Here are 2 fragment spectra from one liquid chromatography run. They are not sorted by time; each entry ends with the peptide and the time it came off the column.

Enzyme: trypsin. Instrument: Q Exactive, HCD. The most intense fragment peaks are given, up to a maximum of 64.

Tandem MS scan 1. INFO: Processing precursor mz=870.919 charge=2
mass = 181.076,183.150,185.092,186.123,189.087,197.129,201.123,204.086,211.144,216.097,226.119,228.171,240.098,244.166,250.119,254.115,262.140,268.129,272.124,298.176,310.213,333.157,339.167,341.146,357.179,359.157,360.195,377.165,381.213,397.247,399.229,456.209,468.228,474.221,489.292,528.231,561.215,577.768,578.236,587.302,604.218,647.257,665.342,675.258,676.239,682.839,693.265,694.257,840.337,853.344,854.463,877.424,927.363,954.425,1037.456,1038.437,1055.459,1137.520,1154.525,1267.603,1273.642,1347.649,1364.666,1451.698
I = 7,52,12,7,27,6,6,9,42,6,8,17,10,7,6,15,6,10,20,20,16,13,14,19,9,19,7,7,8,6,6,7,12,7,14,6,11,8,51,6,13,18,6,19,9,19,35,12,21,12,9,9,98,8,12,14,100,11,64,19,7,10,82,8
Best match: TSTSPIVKSFN[Deamidated]RNEC[Carbamidomethyl] 95%
Peak labels:
y4	578.236
y5	693.265
y6	840.337
y7	927.363
y8	1055.459
y8(2+)	528.231
y9	1154.525
y9(2+)	577.768
y10	1267.603
y11	1364.666
y11(2+)	682.839
y12	1451.698
b2	189.087
b4	377.165
b5	474.221
b6	587.302
y4-17	561.215
y5-18	675.258
y5-17	676.239
y8-18	1037.456
y8-17	1038.437
y11-17	1347.649
b3-18	272.124
b4-18	359.157
b5-18	456.209
b8-17(2+)	399.229
a3	262.140
int. PI-28	183.150
int. SP	185.092
int. PI	211.144
int. VK	228.171
int. SPI	298.176
int. PIV	310.213
int. SPIV	397.247
Recorded at 31.4 min

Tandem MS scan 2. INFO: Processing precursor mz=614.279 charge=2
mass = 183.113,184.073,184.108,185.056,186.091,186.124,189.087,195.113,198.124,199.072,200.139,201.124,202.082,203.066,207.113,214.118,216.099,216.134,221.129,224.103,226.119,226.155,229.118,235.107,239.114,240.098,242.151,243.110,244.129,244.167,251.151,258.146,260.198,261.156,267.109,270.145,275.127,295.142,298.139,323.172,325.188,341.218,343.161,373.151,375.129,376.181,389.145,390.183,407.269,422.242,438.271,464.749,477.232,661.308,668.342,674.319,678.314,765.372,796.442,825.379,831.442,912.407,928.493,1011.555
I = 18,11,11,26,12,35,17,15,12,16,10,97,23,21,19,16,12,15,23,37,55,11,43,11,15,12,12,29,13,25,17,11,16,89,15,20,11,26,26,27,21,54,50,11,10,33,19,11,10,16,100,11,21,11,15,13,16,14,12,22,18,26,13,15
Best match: DSLSFSNTN[Deamidated]NK 95%
Peak labels:
y2	261.156
y3	376.181
y4	477.232
y6	678.314
y7	825.379
y8	912.407
b2	203.066
y2-17	244.129
b2-18	185.056
b3-18	298.139
Recorded at 36.8 min